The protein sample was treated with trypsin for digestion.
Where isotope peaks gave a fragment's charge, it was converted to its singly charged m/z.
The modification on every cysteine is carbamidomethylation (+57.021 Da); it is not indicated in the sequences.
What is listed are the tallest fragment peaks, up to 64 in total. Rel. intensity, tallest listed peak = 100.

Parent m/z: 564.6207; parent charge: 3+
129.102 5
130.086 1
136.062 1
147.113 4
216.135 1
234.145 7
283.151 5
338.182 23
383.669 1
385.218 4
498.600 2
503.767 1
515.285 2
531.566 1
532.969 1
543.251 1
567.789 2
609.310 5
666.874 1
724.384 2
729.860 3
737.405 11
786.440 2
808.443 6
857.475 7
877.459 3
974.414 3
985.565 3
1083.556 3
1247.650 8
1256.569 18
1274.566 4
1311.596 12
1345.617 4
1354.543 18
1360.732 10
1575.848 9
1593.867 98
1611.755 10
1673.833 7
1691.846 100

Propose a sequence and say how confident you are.
RIDSHKAS[+79.9663]QELLSK
Conf.: 0.99

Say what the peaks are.
1691.846 p; 737.405 b6; 1360.732 b12-H3PO4; 1247.650 b11-H3PO4; 234.145 y2; 857.475 y8-H3PO4; 808.443 b7; 609.310 b5; 129.102 y1-H2O; 1345.617 b11; 385.218 b3; 147.113 y1; 985.565 y9-H3PO4; 729.860 b12++; 877.459 b8-H3PO4; 724.384 b13-H3PO4++; 786.440 y7-H3PO4; 567.789 b10-H3PO4++; 216.135 y2-H2O; 130.086 y1-NH3; 543.251 b9-H2O++

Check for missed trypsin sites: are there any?
2 skipped, after R1 and K6.